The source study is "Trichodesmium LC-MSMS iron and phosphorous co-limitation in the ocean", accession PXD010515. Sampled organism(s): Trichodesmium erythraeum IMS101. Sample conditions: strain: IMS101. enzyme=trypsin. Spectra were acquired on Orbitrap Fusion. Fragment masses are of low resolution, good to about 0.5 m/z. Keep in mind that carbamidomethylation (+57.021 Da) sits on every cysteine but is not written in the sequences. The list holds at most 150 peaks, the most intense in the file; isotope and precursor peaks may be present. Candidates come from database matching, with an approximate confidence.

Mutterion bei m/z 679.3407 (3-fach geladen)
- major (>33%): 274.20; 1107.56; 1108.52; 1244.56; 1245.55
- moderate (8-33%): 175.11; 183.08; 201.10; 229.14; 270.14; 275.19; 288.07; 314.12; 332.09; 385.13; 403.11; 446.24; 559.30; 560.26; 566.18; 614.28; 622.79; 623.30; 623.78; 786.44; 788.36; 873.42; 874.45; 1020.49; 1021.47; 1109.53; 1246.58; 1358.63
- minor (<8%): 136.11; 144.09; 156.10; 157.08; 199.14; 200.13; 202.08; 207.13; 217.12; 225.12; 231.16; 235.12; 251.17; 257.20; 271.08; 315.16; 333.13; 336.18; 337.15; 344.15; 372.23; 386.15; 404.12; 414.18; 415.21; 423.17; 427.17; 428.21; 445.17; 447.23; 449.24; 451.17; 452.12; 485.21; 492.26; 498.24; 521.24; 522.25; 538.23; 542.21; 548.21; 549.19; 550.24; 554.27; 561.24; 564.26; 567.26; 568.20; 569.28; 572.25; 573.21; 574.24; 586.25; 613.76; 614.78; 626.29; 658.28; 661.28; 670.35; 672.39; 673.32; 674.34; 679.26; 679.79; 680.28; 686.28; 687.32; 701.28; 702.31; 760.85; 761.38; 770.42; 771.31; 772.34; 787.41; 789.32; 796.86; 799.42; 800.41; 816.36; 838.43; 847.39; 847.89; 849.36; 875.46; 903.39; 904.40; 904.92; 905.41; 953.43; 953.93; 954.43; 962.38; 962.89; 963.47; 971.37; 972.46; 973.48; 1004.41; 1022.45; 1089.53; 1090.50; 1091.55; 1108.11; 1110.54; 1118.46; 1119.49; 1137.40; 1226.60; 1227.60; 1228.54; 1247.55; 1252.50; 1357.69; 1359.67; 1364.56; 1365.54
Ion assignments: y1 +R at 175.11, y2 +V at 274.20, y4 +GD at 446.24, y5 +I at 559.30, y6 +I at 672.39, y7 +N at 786.44, y8 +S at 873.42, y9 +F at 1020.49, y10 +S at 1107.56, y11 +H at 1244.56, y11^2 at 623.30, y12 +I at 1357.69, b2 +ID at 229.14, b3 +D at 344.15, b4 +T at 445.17, b12 at 1364.56, b4-H2O at 427.17, b5-H2O at 498.24, b6-H2O at 661.28, a2 at 201.10, y11-NH3^2 or y11-H2O^2 at 614.28, immonium Y at 136.11, y4 13C at 447.23, y8 13C at 874.45
Best hit: IDDTAYIHSFSNIIGDVR, 99%
Modified residues: none; Monoisotopic mass: 2035.0011 Da; Mass error: -0.4 ppm; Intensity explained: 37%; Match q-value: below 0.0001; Species: Trichodesmium erythraeum; Neutral mass: 2035.000 Da